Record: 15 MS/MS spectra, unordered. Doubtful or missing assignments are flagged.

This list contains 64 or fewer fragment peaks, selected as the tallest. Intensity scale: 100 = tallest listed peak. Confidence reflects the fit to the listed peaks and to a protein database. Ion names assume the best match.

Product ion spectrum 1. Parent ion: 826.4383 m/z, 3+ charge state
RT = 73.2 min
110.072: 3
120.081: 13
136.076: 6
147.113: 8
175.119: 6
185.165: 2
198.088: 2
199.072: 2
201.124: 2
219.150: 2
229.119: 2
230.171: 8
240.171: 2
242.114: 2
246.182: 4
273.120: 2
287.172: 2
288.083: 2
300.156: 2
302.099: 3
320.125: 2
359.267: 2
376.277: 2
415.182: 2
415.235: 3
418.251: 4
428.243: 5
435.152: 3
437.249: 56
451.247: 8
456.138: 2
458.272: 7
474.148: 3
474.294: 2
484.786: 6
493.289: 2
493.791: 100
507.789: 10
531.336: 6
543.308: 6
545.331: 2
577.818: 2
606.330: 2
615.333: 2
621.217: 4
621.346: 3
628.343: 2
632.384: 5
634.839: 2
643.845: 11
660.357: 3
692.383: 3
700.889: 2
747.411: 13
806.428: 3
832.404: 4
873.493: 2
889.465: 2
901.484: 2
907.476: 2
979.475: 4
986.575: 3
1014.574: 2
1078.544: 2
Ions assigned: imm. F 120.081; y7++ 507.789; y6++ 451.247; y3 660.357; a7 986.575; y1 376.277; b6 901.484; a6 873.493; b7 1014.574
Rank 1: (tmt)-IVLC(cam)ADLASC(cam)MIGIAFDK(tmt) and a sodium ion in place of a proton (+21.982 Da), position not fixed by the fragments, probability 0.25 / (tmt)-GEHTEAEGGVYDISNK(tmt)RR isolated at M+1, probability 0.25 / other, probability 0.50
Precursor neutral mass: 2476.293 Da

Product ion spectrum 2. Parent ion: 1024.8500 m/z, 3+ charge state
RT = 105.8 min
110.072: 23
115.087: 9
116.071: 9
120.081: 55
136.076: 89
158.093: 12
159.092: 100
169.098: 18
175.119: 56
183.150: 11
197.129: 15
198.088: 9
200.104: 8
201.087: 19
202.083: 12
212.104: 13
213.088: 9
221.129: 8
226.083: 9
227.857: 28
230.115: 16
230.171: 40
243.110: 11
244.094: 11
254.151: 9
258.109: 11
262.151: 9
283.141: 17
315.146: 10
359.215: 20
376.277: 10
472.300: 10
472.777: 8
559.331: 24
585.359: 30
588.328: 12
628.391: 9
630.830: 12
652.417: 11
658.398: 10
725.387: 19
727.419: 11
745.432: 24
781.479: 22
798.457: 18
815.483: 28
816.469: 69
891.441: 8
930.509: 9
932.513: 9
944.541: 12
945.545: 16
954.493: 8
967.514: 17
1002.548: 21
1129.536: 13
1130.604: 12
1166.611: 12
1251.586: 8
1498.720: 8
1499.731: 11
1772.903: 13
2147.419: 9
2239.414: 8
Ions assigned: imm. W 159.092; b6 816.469; y1 175.119; cleaved tag 230.171; b3 559.331; b5 745.432; imm. H 110.072; b7 1002.548; y5 725.387; b6-H2O 798.457; y7 967.514; y1-NH3 158.093; y9 1166.611; b8 1130.604; y4 588.328; y12 isotope 1499.731; b5-H2O 727.419; b4 658.398; y12 1498.720
Rank 1: (tmt)-LSEVSAWQEAIENSMAQLEHQWVR isolated at M+2, probability 0.98
Formula: C132[13C]4H209N36[15N]O42S | Calculated mass: 3069.5181 Da | Bond coverage: 12 of 23 | Protein: Pre-mRNA-splicing factor SPF27 (BCAS2, Q9VAY6) | Precursor neutral mass: 3071.528 Da (M+2 peak)

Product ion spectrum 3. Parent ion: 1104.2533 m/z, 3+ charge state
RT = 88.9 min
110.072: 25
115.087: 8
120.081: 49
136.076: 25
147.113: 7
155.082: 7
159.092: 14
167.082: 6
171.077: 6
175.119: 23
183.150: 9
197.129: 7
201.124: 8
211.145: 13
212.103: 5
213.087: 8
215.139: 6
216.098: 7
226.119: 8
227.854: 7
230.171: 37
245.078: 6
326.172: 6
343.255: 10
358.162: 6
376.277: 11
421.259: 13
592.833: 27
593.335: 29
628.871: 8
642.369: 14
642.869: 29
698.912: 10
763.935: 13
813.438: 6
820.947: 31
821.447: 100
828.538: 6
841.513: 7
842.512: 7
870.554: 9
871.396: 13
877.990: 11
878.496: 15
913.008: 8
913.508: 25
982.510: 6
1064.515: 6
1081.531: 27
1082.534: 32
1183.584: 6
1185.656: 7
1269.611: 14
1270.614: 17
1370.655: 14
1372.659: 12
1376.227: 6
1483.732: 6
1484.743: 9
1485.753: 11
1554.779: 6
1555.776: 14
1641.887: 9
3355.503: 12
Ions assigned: b13++ isotope 821.447; imm. F 120.081; cleaved tag 230.171; y11 isotope 1082.534; b13++ 820.947; b10++ isotope 642.869; b9++ isotope 593.335; y11 1081.531; b9++ 592.833; b15++ isotope 913.508; y1 175.119; y13 isotope 1270.614; y16 isotope 1555.776; b10++ 642.369; y13 1269.611; y14 1370.655; y9 871.396; b5++ 421.259; y15 2nd isotope 1485.753; b1 343.255; b11++ 698.912; y15 isotope 1484.743; b15++ 913.008; b5 isotope 842.512; b5 841.513; internal LED 358.162; y16 1554.779; y15 1483.732
Rank 1: (tmt)-LQRVDATGNVLEDIALTSTPLFSSSSGGSR isolated at M+3, probability 0.85 / other, probability 0.15
Formula: C138[13C]4H236N39[15N]O50 | Calculated mass: 3306.7259 Da | Bond coverage: 13 of 29 | Precursor neutral mass: 3309.738 Da (M+3 peak)

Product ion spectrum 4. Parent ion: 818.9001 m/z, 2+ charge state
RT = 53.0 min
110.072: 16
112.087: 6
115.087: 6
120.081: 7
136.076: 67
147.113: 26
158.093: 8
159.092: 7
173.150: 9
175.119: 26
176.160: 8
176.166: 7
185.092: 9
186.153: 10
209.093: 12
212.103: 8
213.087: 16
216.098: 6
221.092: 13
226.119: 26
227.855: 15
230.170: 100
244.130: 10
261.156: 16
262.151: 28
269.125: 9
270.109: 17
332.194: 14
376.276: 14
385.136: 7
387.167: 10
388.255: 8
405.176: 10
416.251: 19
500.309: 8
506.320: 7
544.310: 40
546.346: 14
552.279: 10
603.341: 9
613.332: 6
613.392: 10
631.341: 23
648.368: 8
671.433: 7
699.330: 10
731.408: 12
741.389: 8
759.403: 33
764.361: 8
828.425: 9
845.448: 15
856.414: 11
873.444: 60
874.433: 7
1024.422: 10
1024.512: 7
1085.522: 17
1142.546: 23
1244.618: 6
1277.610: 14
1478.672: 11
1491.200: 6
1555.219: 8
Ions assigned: y7 873.444; y1 175.119; b11 1277.610; b3 332.194; y7-NH3 856.414; b7 764.361; y1-NH3 158.093; imm. F 120.081; imm. R-NH3 112.087
Rank 1: FALSTDELDERQGR, probability 0.30 / other, probability 0.70
Precursor neutral mass: 1635.786 Da

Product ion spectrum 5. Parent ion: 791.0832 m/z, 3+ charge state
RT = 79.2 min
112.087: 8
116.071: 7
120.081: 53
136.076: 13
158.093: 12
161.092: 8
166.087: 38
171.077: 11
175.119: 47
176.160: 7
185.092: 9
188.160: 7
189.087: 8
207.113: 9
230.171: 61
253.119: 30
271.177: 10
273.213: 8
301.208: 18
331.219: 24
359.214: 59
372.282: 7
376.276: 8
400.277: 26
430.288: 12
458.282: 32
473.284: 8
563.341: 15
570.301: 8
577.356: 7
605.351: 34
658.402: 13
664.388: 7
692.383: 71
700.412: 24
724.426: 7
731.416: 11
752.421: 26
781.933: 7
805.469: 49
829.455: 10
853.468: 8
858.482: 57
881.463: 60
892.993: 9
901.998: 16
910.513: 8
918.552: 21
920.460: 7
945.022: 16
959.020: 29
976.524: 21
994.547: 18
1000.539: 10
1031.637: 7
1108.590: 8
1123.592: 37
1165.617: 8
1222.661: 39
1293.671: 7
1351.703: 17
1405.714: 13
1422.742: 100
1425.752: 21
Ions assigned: b4 692.383; cleaved tag 230.171; b13++ 858.482; imm. F 120.081; b5 805.469; y1 166.087; y2 253.119; b15++ 959.020; b2 400.277; b6 918.552; b1 301.208; b14++ 901.998; b3 563.341; imm. Y 136.076; b9++ 658.402; b16-H2O++ 1000.539; b14-H2O++ 892.993; imm. R-NH3 112.087; a1 273.213; a2 372.282; b7 1031.637; a4 664.388
Rank 1: (tmt)-AVYEIILQRPTSDSNTTSF, probability 0.99
Formula: C102[13C]4H168N25[15N]O35 | Calculated mass: 2370.2270 Da | Bond coverage: 13 of 18 | Precursor neutral mass: 2370.228 Da | Specificity: one end was not made by the enzyme

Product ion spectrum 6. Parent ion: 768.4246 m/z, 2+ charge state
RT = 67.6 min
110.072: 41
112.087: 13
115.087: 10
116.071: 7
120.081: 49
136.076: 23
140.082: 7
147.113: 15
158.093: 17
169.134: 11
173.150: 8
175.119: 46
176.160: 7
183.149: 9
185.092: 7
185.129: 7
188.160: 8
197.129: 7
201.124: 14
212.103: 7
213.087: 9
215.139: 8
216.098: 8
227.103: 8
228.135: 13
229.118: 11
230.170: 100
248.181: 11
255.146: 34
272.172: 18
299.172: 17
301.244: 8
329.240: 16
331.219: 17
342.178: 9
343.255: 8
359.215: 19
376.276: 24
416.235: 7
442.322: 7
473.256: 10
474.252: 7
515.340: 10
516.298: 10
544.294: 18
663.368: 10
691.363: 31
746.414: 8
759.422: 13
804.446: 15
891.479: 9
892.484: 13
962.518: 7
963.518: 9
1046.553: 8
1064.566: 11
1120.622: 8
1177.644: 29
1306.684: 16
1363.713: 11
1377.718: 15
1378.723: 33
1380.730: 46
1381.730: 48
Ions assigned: cleaved tag 230.170; imm. F 120.081; y1 175.119; y2-NH3 255.146; b5 691.363; b1 359.215; y2 272.172; b4 544.294; y1-NH3 158.093; a1 331.219; b6 804.446; b7 isotope 892.484; imm. R-NH3 112.087; a4 516.298; a5 663.368; b3 473.256; b8 isotope 963.518; y3-NH3 342.178; b7 891.479; b8 962.518; b2 416.235
Rank 1: (tmt)-EGGAFISATLSPR isolated at M+1, probability 0.99
Formula: C65[13C]4H112N17[15N]O21 | Calculated mass: 1533.8354 Da | Bond coverage: 10 of 12 | Protein: WD40 repeat-containing protein SMU1 (Smu1, Q9VE18) | Precursor neutral mass: 1534.835 Da (M+1 peak)

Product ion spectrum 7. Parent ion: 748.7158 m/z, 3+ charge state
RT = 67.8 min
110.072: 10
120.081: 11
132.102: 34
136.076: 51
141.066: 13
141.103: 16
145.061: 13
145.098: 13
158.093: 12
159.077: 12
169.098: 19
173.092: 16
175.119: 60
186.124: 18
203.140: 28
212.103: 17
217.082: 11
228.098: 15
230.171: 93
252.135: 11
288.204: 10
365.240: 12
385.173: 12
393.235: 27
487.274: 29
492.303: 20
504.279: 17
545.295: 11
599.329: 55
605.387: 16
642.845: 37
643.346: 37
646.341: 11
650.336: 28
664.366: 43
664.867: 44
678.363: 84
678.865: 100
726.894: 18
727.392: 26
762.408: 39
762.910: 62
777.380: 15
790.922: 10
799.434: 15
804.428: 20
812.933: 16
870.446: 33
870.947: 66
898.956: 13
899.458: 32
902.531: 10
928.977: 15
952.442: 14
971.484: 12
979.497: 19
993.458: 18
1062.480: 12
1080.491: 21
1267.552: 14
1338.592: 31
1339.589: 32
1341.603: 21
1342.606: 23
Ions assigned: b10++ isotope 678.865; cleaved tag 230.171; b10++ 678.363; b14++ isotope 870.947; b12++ isotope 762.910; b8++ 599.329; imm. Y 136.076; b12++ 762.408; b9++ isotope 643.346; b9++ 642.845; y1 132.102; b14++ 870.446; y2 203.140; b1 393.235; b11++ isotope 727.392; b2 492.303; b11++ 726.894; b13++ 812.933; b3 605.387; b15++ 898.956; internal PATD 385.173; a1 365.240; b6-NH3 902.531
Rank 1: (tmt)-YVLTGRYDSAPATDGSGTAL, probability 0.99
Formula: C95[13C]4H155N24[15N]O34 | Calculated mass: 2243.1273 Da | Bond coverage: 13 of 19 | Protein: Streptavidin (P22629) | Precursor neutral mass: 2243.126 Da | Specificity: one end was not made by the enzyme

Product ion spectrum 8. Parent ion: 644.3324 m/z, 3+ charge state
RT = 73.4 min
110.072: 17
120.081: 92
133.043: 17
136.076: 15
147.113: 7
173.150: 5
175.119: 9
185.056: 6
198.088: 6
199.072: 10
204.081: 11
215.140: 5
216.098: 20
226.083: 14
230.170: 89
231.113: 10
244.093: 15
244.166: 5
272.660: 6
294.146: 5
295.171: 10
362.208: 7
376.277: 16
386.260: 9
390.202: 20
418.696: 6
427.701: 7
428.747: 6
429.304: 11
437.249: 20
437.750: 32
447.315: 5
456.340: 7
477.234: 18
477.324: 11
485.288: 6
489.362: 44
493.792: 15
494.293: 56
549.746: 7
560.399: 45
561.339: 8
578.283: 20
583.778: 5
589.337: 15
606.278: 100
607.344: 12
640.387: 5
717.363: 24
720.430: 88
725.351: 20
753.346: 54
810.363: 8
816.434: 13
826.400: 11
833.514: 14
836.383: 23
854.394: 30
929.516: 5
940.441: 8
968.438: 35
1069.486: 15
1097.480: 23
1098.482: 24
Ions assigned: b3 606.278; imm. F 120.081; cleaved tag 230.170; y4 720.430; b4 753.346; y3 560.399; y2 489.362; b6 968.438; b5 854.394; b7 isotope 1098.482; b5-H2O 836.383; b7 1097.480; a3 578.283; internal TN 216.098; b1 390.202; a4 725.351; b2 477.234; imm. C(cam) 133.043; internal C(cam)AK(tmt) 589.337; a7 1069.486; internal NE 244.093; internal NE-H2O 226.083; y5 833.514; a5 826.400; internal AK(tmt) 429.304; a6 940.441; a1 362.208; internal TN-H2O 198.088
Rank 1: (tmt)-C(cam)SEFTNEIC(cam)AK(tmt)L isolated at M+1, probability 0.99
Formula: C77[13C]8H138N18[15N]2O26S2 | Calculated mass: 1928.9742 Da | Bond coverage: 10 of 11 | Protein: Probable isocitrate dehydrogenase [NAD] subunit alpha, mitochondrial (Idh3a, Q9VWH4) | Precursor neutral mass: 1929.975 Da (M+1 peak)

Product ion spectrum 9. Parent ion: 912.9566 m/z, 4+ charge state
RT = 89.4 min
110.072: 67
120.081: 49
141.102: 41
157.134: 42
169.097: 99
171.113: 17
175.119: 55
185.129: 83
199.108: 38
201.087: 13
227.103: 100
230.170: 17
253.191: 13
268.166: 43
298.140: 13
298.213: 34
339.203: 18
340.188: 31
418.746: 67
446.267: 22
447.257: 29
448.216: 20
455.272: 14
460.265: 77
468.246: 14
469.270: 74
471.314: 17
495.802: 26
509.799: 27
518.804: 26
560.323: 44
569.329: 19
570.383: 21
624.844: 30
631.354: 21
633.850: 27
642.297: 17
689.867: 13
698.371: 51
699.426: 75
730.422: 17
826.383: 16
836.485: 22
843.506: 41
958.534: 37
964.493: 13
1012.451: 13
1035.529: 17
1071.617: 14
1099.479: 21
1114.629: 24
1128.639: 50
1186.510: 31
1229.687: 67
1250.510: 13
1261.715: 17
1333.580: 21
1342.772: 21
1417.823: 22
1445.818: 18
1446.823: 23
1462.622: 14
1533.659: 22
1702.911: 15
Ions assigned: b2 185.129; imm. H 110.072; y1 175.119; imm. F 120.081; internal PAV 268.166; a2 157.134; b3 298.213; y12-CH4SO 1186.510; internal PEL 340.188; b10 1114.629; b13 isotope 1446.823; a13 1417.823; y15-CH4SO 1533.659; y11-CH4SO 1099.479; y13-CH4SO 1333.580; b11++ 631.354; y4 448.216; internal PAVA 339.203; b13 1445.818; y6 642.297; y8-CH4SO 826.383; y14-CH4SO 1462.622; internal PAVAE 468.246; y12 1250.510; internal APE 298.140; y10-CH4SO 1012.451
Rank 1: LALLSTFRPDFLAPELPAVAEFSSGETM(ox)GHSADR, probability 0.90
Formula: C162H250N42O52S | Calculated mass: 3647.7930 Da | Bond coverage: 9 of 33 | Protein: acetyl-CoA C-acyltransferase (Mtpbeta, O77466) | Precursor neutral mass: 3647.797 Da

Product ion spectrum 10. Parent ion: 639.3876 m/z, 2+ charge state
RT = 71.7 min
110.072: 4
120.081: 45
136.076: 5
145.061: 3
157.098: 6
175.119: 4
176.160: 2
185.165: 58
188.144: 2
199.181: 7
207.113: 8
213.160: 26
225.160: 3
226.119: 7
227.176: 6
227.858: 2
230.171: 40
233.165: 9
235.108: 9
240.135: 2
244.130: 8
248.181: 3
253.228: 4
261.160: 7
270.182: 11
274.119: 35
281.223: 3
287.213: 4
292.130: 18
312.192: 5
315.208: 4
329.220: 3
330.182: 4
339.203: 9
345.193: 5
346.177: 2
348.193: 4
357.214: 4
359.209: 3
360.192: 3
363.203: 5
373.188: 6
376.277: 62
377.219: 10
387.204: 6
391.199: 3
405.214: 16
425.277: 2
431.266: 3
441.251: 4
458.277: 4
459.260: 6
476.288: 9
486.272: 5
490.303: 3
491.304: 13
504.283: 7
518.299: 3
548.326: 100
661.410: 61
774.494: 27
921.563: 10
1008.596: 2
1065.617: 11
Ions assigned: y3 548.326; y1 376.277; y4 661.410; a2 185.165; imm. F 120.081; cleaved tag 230.171; internal GSF-H2O 274.119; y5 774.494; b2 213.160; internal GSF 292.130; internal GSFL 405.214; y2 491.304; y8 1065.617; b3 270.182; y6 921.563; internal FL-CO 233.165; internal SF 235.108; b4-H2O 339.203; a5 476.288; internal SF-CO 207.113; internal VGS 244.130; internal LI-CO 199.181; b5 504.283; internal FL 261.160; internal VGS-H2O 226.119; internal VG 157.098; internal LI 227.176; b5-H2O 486.272; b4 357.214; internal SFL 348.193; internal SFL-H2O 330.182; a4 329.220; internal FLIG 431.266; internal VGSF 391.199; internal GS 145.061; y7 1008.596
Rank 1: IVGSFLIGDK(tmt), probability 0.99
Formula: C57[13C]4H101N12[15N]O16 | Calculated mass: 1276.7594 Da | Bond coverage: 8 of 9 | Protein: GM14349p (anon-WO0153538.36, Q9VAC1) | Precursor neutral mass: 1276.761 Da

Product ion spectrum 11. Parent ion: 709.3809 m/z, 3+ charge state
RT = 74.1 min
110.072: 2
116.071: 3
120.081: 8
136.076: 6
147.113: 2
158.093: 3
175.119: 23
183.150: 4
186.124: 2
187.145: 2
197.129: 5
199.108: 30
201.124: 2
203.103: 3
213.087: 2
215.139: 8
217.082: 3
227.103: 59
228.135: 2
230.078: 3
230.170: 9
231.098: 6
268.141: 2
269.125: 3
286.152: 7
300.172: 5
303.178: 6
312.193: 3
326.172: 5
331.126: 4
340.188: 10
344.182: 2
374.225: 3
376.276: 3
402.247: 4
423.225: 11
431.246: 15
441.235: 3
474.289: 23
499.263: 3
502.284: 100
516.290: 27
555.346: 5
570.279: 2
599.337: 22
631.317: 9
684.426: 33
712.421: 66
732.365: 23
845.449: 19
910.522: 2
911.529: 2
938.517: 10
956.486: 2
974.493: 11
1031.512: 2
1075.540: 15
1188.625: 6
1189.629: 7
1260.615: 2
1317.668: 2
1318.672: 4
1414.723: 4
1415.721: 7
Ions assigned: b4 502.284; b6 712.421; internal PE 227.103; a6 684.426; internal PE-CO 199.108; y4 516.290; y6 732.365; y1 175.119; a4 474.289; b5 599.337; y7 845.449; y9 1075.540; b3 431.246; y7++ 423.225; y8 974.493; b8 938.517; internal IPE 340.188; y5 631.317; cleaved tag 230.170; internal LT 215.139; y2-NH3 286.152; y10 isotope 1189.629; y12 isotope 1415.721; y2 303.178; internal TE 231.098; y10 1188.625; internal LT-H2O 197.129; internal ELT-H2O 326.172; y12 1414.723; internal TDN 331.126; y3 402.247; y11 isotope 1318.672; y4-NH3 499.263; internal TE-CO 203.103; internal TD 217.082; y1-NH3 158.093; internal PELT 441.235; internal DN 230.078; b2 374.225; y8-H2O 956.486; internal ELT 344.182; y11 1317.668; internal LT-CO 187.145; a8 isotope 911.529; internal TE-H2O 213.087; internal PELTE 570.279; a8 910.522; internal VQ 228.135
Rank 1: (tmt)-GSGAPIPELTEITDNVQR, probability 0.99
Formula: C88[13C]4H153N24[15N]O32 | Calculated mass: 2125.1218 Da | Bond coverage: 16 of 17 | Precursor neutral mass: 2125.121 Da | Specificity: one end was not made by the enzyme

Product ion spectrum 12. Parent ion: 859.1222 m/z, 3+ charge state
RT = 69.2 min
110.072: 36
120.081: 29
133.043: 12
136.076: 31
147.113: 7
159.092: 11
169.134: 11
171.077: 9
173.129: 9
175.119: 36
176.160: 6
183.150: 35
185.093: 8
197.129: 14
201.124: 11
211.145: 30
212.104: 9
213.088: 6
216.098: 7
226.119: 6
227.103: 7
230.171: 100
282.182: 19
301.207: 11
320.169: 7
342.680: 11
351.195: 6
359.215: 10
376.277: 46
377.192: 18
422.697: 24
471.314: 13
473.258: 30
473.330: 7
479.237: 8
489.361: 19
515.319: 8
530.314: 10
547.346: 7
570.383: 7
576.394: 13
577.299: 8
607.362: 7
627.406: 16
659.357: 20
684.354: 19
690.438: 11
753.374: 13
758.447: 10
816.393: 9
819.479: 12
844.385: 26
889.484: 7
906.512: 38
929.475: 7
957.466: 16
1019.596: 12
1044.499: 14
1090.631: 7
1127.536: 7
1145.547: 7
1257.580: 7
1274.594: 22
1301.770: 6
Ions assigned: cleaved tag 230.171; y1 376.277; y6 906.512; b2 473.258; b5 844.385; b9 1274.594; y2 489.361; internal PLA 282.182; b4 684.354; b6 957.466; b7 1044.499; y3 576.394; imm. C(cam) 133.043; y5 819.479; y7 1019.596; y4 690.438; b1 359.215; a5 816.393; y8 1090.631; a6 929.475; y6-NH3 889.484; b8-H2O 1127.536; b8 1145.547
Rank 1: (tmt)-ENPNC(cam)LSTEPLAISENSLK(tmt) isolated at M+1, probability 0.99
Formula: C104[13C]8H186N26[15N]2O38S | Calculated mass: 2573.3413 Da | Bond coverage: 16 of 18 | Protein: Transmembrane 9 superfamily member (TM9SF2, Q9VIK1) | Precursor neutral mass: 2574.345 Da (M+1 peak)

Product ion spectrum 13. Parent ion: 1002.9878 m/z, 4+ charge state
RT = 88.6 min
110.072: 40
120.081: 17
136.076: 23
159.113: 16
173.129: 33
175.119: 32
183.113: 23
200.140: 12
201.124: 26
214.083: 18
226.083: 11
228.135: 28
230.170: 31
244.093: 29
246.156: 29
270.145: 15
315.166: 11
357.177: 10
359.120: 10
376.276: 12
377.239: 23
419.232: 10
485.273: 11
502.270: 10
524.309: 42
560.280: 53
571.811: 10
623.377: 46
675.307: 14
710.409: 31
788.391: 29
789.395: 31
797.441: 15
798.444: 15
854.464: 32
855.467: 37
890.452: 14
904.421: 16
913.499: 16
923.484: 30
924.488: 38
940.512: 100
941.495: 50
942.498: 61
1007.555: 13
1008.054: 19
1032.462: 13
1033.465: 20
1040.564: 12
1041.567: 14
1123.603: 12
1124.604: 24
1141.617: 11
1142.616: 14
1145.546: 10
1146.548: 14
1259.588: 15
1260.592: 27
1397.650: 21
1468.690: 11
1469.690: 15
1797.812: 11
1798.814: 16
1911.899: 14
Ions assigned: b7 isotope 942.498; y5 560.280; b7 941.495; b3 623.377; b2 524.309; imm. H 110.072; b7-H2O isotope 924.488; b6 isotope 855.467; y1 175.119; b6 854.464; cleaved tag 230.170; b4 710.409; y7 isotope 789.395; b7-H2O 923.484; y2 246.156; y7 788.391; y11 isotope 1260.592; b9-H2O isotope 1124.604; b1 377.239; y9 isotope 1033.465; imm. F 120.081; a7 913.499; b5 isotope 798.444; y11 1259.588; b5 797.441; b9 isotope 1142.616; y10 isotope 1146.548; b8 isotope 1041.567; y6 675.307; y9 1032.462; b9-H2O 1123.603; b8 1040.564; internal TVN 315.166; b9 1141.617; y10 1145.546; internal NED 359.120; internal NIE 357.177
Rank 1: (tmt)-FFVSSGSVTVNEDSSVQVLAEEAHNIEDIDANEAR isolated at M+1, probability 0.45 / (tmt)-FFVSSGSVTVNEDSSVQVLAEEAHN(deam)IEDIDANEAR, probability 0.35 / other, probability 0.20
Precursor neutral mass: 4007.922 Da (M+1 peak)

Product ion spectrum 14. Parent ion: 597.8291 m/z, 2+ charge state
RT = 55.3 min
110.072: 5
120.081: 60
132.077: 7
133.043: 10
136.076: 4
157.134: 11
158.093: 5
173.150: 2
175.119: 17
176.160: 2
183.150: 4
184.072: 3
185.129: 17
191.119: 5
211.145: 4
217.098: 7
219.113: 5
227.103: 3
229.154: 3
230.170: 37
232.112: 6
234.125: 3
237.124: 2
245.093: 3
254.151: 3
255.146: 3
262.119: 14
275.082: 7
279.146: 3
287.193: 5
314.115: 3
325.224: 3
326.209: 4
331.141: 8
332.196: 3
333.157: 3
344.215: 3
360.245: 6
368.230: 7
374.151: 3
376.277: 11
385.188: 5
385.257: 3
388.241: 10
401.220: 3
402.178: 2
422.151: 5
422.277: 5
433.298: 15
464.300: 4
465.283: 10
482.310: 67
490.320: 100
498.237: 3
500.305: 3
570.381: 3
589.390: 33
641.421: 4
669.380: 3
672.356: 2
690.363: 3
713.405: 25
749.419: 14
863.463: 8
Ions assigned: y3 490.320; imm. F 120.081; cleaved tag 230.170; y4 589.390; b2 185.129; y2 433.298; y5 749.419; internal FN 262.119; a2 157.134; y1 376.277; imm. C(cam) 133.043; y6 863.463; internal NC(cam) 275.082; internal FNC(cam) 422.151; internal AF-CO 191.119; internal AF 219.113; internal AFN 333.157; internal FN-CO 234.125; b3 332.196; internal NC(cam)V 374.151
Rank 1: LAFNC(cam)VGGK(tmt), probability 0.99
Formula: C50[13C]4H88N13[15N]O14S | Calculated mass: 1193.6430 Da | Bond coverage: 7 of 8 | Precursor neutral mass: 1193.644 Da

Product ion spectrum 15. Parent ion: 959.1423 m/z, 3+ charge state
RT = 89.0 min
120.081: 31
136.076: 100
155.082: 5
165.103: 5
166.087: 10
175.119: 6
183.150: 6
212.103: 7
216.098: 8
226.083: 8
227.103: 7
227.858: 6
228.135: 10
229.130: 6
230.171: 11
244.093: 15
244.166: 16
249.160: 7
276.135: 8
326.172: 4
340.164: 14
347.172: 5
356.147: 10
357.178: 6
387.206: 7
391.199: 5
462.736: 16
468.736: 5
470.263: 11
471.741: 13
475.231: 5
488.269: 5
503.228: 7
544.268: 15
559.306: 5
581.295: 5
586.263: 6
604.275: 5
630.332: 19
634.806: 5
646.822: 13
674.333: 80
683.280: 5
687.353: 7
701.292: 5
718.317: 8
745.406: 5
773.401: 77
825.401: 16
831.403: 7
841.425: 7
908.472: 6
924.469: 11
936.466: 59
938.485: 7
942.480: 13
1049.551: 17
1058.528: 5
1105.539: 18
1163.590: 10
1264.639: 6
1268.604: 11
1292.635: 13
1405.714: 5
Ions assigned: imm. Y 136.076; b5 674.333; b6 773.401; b7 936.466; imm. F 120.081; b8 1049.551; internal NE 244.093; internal PGGQ 340.164; b10 1292.635; cleaved tag 230.171; internal LNEI 470.263; b9 1163.590; internal LN 228.135; y1 166.087; internal TN 216.098; internal QF 276.135; internal NE-H2O 226.083; internal PGG 212.103; internal PGGQY 503.228; internal LNE 357.178; a10 1264.639; a7 908.472; a6 745.406; b11 1405.714; y3-H2O 347.172; internal YLN 391.199; b3 488.269; internal QFQA 475.231; internal PGGQYT 604.275; b4 559.306; internal PG 155.082
Rank 1: (tmt)-SGNADVYLNEIPGGQYTNLQFQAF, probability 0.90
Formula: C127[13C]4H192N31[15N]O41 | Calculated mass: 2874.4027 Da | Bond coverage: 10 of 23 | Precursor neutral mass: 2874.405 Da | Specificity: one end was not made by the enzyme

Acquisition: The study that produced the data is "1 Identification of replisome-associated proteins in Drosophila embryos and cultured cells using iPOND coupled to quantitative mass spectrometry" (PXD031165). In terms of species, the sample is from Drosophila melanogaster. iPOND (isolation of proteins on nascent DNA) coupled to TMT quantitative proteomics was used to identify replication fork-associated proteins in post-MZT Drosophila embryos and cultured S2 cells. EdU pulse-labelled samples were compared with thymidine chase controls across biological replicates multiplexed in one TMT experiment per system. EdU pulse (about 10 min) or thymidine chase (30 min), formaldehyde fixation, click biotinylation, streptavidin capture; trypsin digestion, TMT10plex labelling, MudPIT LC-MS/MS on Exploris 480 (embryos) or Q Exactive HF (S2 cells), Proteome Discoverer search results. The sample: extract: iPOND streptavidin pull-down of EdU-labelled nascent chromatin; multiplexed conditions: EdU pulse and thymidine chase replicates. Protease used: trypsin. Fragmented using HCD.